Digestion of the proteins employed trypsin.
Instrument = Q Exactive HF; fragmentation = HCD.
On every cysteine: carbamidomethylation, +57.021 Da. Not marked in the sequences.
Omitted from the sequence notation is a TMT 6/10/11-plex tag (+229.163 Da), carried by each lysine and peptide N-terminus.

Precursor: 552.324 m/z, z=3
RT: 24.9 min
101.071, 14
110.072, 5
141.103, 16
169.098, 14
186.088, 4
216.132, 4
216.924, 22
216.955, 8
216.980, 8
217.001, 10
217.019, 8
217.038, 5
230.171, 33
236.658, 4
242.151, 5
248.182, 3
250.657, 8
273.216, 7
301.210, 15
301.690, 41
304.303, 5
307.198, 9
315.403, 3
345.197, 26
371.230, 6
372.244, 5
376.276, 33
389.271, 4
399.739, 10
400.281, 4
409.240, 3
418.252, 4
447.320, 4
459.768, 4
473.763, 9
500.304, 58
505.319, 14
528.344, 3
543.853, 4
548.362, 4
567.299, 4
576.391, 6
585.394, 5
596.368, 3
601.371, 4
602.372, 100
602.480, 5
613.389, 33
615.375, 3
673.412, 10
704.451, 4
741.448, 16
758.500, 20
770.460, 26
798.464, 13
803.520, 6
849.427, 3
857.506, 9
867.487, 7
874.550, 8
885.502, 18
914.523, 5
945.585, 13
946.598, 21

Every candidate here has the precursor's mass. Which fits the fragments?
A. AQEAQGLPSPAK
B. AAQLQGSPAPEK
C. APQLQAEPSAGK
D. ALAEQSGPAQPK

Option B: AAQLQGSPAPEK.

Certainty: 0.99
Peak identities:
376.276,y1
505.319,y2
602.372,y3
301.690,y3²⁺
673.412,y4
770.460,y5
857.506,y6
914.523,y7
301.210,b1
372.244,b2
500.304,b3
613.389,b4
741.448,b5
798.464,b6
885.502,b7
596.368,b4-NH3
867.487,b7-H2O
273.216,a1
585.394,a4
141.103,internal-PA-CO
169.098,internal-PA
186.088,internal-QG
242.151,internal-QL
101.071,imm(Q)
230.171,intact tag